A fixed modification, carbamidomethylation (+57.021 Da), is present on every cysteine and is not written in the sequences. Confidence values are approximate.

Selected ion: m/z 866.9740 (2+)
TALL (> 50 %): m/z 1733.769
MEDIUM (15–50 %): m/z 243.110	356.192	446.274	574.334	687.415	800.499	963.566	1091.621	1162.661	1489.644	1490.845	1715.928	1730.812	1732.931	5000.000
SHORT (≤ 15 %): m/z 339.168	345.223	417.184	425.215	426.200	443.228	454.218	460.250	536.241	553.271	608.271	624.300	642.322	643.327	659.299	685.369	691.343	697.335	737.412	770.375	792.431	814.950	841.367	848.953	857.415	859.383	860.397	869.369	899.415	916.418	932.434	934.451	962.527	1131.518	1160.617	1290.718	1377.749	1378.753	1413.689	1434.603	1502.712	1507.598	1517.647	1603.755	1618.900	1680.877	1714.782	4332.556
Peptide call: NQISQAQYLLQTAVR (confidence 0.99)
Mods: none
Formula: C75H125N23O24
Matched intensity: 50%
Cleavages seen: 12 of 14
Observed mass: 1731.933 Da
Peak annotations:
mz,ion
243.110,b2
339.168,b3-NH3
345.223,y3
356.192,b3
425.215,b4-H2O
426.200,b4-NH3
443.228,b4
446.274,y4
553.271,b5-H2O
574.334,y5
642.322,b6
687.415,y6
737.412,y13-NH3²⁺
770.375,b7
800.499,y7
916.418,b8-NH3
963.566,y8
1091.621,y9
1162.661,y10
1290.718,y11
1377.749,y12
1378.753,y12+i
1490.845,y13
1618.900,y14
1732.931,parent

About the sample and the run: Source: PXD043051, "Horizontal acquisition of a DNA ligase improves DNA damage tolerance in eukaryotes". Sample: Adineta vaga. Conditions of this sample: material: whole animal soluble protein extract. The proteins had been digested by trypsin. Tandem mass spectra were obtained on timsTOF Pro.